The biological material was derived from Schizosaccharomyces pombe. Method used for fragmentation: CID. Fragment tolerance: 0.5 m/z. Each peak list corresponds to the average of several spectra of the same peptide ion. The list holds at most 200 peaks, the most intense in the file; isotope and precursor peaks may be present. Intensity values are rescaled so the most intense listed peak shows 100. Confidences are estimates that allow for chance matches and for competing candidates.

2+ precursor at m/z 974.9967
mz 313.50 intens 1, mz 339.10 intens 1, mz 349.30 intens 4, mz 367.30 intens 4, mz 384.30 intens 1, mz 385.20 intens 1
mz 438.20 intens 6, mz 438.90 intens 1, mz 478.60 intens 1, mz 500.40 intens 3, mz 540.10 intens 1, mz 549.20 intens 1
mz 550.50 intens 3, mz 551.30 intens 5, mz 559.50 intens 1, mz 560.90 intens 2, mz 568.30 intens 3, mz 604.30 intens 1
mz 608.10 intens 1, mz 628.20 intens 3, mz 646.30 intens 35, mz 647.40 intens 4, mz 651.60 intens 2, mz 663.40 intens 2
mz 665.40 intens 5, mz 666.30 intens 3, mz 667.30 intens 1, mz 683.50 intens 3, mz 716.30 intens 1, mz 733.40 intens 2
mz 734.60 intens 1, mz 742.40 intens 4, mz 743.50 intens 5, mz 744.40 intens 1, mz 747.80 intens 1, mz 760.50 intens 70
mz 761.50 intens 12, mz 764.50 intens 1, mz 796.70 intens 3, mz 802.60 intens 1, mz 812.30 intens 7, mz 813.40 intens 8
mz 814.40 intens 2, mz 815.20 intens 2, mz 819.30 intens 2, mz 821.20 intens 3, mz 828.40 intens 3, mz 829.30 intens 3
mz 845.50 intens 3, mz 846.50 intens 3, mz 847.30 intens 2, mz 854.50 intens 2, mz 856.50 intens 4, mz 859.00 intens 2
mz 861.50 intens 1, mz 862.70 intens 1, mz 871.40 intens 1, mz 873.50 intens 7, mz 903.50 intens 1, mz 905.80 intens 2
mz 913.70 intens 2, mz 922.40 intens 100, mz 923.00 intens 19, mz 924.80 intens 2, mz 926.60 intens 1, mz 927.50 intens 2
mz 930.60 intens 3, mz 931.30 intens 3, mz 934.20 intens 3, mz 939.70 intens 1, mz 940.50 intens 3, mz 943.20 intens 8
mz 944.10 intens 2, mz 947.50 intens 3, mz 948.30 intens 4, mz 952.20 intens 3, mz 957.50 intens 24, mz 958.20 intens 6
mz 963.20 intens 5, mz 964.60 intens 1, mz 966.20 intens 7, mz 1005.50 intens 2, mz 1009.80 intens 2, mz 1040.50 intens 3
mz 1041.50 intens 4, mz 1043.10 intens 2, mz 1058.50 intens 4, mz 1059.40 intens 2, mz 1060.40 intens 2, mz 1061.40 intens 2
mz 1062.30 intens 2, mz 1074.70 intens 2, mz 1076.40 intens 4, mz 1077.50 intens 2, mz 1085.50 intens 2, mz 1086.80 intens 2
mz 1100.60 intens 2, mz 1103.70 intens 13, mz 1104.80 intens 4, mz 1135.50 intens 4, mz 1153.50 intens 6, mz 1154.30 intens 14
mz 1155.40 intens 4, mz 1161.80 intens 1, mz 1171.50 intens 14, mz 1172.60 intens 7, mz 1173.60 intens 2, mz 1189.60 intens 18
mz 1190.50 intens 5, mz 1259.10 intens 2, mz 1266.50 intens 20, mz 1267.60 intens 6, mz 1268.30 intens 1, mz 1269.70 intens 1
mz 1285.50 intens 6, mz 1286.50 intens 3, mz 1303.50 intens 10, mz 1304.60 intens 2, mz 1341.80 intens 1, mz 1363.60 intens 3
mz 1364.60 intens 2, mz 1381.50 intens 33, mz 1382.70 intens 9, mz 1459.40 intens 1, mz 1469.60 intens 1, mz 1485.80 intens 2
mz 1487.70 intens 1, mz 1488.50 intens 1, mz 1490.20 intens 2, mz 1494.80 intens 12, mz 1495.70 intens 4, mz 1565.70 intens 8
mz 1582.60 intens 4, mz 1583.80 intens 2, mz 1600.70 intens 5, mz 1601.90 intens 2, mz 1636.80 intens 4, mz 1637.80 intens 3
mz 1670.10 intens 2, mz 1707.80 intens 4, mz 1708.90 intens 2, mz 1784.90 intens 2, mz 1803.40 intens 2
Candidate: QLAAAIDYETINPSLSDK (99%)
Mods: none
Chemical formula: C85H137N21O31
Bond coverage: 11 of 17
Ions assigned: 349.30 is y3, 646.30 is y6, 760.50 is y7, 873.50 is y8, 1103.70 is y10, 1266.50 is y11, 1381.50 is y12, 1494.80 is y13, 1565.70 is y14, 1636.80 is y15, 1707.80 is y16, 568.30 is b6, 683.50 is b7, 1076.40 is b10, 1189.60 is b11, 1303.50 is b12, 1600.70 is b15, 742.40 is y7-H2O, 856.50 is y8-NH3, 1085.50 is y10-H2O, 1363.60 is y12-H2O, 367.30 is b4-NH3, 438.20 is b5-NH3, 551.30 is b6-NH3, 665.40 is b7-H2O, 828.40 is b8-H2O, 829.30 is b8-NH3, 1058.50 is b10-H2O, 1171.50 is b11-H2O, 947.50 is a9, 957.50 is b9-H2O or y9-NH3, 647.40 is y6 13C, 761.50 is y7 13C, 1077.50 is b10 13C, 1104.80 is y10 13C, 1190.50 is b11 13C, 1267.60 is y11 13C, 1304.60 is b12 13C, 1495.70 is y13 13C, 1637.80 is y15 13C, 1708.90 is y16 13C